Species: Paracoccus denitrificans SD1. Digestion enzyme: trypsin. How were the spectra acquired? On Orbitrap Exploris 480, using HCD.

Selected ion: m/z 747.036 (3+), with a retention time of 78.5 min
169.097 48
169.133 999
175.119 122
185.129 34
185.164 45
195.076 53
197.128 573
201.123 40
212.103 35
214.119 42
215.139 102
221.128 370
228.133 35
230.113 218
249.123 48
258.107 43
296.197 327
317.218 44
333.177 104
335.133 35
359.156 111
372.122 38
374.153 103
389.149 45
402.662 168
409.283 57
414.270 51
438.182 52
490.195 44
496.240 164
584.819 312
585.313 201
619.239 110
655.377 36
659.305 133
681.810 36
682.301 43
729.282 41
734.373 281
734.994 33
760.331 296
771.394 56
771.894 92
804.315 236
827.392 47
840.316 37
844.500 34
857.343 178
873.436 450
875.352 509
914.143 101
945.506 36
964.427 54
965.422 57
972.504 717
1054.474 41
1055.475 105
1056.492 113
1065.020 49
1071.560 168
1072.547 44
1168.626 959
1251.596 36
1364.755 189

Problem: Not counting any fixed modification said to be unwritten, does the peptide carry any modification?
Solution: The answer is no.

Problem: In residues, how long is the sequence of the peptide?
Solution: Number of residues: 20.

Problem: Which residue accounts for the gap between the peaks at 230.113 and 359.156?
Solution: Observed 129.043, residue mass 129.043, matched to glutamate (E).

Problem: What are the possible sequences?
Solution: TQEMEQGAPVPVVITYYADK (prob. 0.99)

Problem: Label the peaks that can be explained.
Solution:
int. AP 169.097
int. PV-CO 169.133
int. PV 197.128
b2-H2O 212.103
int. IT 215.139
b2 230.113
int. QE 258.107
int. VPV 296.197
y3 333.177
b3 359.156
int. QEM 389.149
int. PVVI 409.283
b4 490.195
y4 496.240
y10++ 584.819
b5 619.239
y5 659.305
b6-H2O 729.282
b7 804.315
b8-H2O 857.343
y7 873.436
b8 875.352
y8 972.504
y9 1071.560
y10 1168.626
y12 1364.755

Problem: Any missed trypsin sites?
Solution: Count: 0.